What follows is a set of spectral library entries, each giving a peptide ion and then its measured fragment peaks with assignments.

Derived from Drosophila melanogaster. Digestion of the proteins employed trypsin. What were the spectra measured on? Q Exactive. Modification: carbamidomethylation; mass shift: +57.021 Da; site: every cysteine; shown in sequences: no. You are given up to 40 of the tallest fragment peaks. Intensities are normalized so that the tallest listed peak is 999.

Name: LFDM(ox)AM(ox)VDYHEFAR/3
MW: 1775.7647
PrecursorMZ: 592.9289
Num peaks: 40
110.07 87 H immonium
120.08 999 F immonium
129.10 82
136.08 270 Y immonium
175.12 146 y1
182.04 95
219.08 77 internal-M(ox)A
233.16 653 a2
239.09 142
246.16 81 y2
261.16 94 b2
263.07 130 internal-DM(ox)
285.01 160
299.06 102
334.11 112 internal-DM(ox)A
355.07 716
393.22 146 y3
522.27 329 y4
560.26 46
596.29 54
628.28 78
659.32 381 y5
694.81 102
726.82 201
801.35 96
822.39 576 y6
833.34 60
937.41 451 y7
1035.50 76
1036.48 220 y8
1119.52 85 y9-CH4SO
1183.52 145 y9
1254.55 270 y10
1255.54 50
1273.60 54
1337.59 228 y11-CH4SO
1389.62 159
1402.59 117
1453.61 406
1517.61 331
Conf.: near certain

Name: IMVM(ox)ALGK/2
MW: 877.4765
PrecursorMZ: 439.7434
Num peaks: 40
101.07 216
102.06 215
104.05 220 M immonium
105.07 119
110.07 540
120.08 549
130.09 360 y1-NH3
136.08 339
147.11 473 y1
169.13 934
171.11 363
173.13 289
175.12 742
186.12 299 y2-H2O
201.12 402
204.13 181 y2
210.03 497
211.01 967
217.14 919 a2
244.16 195
245.13 318 b2
257.20 999
288.20 204
347.20 121
388.25 315 y4
536.30 135
549.31 157
550.32 509
570.36 458 y6-CH4SO
634.35 300 y6
635.36 715
651.36 617
666.38 118
702.40 436
707.36 180
748.41 775
765.40 171 y7
766.40 465
861.45 175
893.43 118
Conf.: near certain

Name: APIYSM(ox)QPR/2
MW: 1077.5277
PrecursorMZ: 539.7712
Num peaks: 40
110.07 255
120.08 131
129.10 536
130.09 150
136.08 555 Y immonium
141.10 549 a2
147.11 402
169.10 684 b2
175.09 207
175.12 674 y1
183.11 244
183.15 585
185.16 999
199.18 182
211.14 274
213.16 338
234.14 483
299.06 144
301.06 250
352.20 400
504.75 341
522.21 237
536.21 136
570.29 126
585.74 154
630.33 152
634.30 241 y5
635.29 404
645.76 272
646.32 285
647.33 170
652.30 366
693.30 121
702.31 842
704.34 508
733.36 729 y6-CH4SO
763.37 402
797.36 832 y6
846.44 219
910.44 485 y7
Conf.: near certain

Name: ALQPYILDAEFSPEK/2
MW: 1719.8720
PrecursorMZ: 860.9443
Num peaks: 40
101.07 129
120.08 14 F immonium
129.10 20 y1-H2O
136.08 65 Y immonium
147.11 32 y1
157.13 269 a2
185.13 214 b2
199.11 16 internal-PE-CO
201.12 18
202.16 26
227.10 23 internal-PE
233.13 129 internal-PY-CO
242.15 34 internal-LQ
249.16 58
261.12 179 internal-PY
285.19 16 a3
313.19 108 b3
373.21 177 y3
387.14 12
415.13 16
457.24 44
460.24 95 y4
485.24 42
487.29 22 internal-PYIL
602.32 36 internal-PYILD
607.31 76 y5
736.35 36 y6
802.40 20
807.39 130 y7
922.42 202 y8
1018.48 14
1035.50 375 y9
1146.54 12
1148.58 182 y10
1311.64 61 y11
1312.63 34
1390.68 14 y12-H2O
1408.69 999 y12
1518.74 372 y13-H2O
1720.88 35 precursor
Conf.: near certain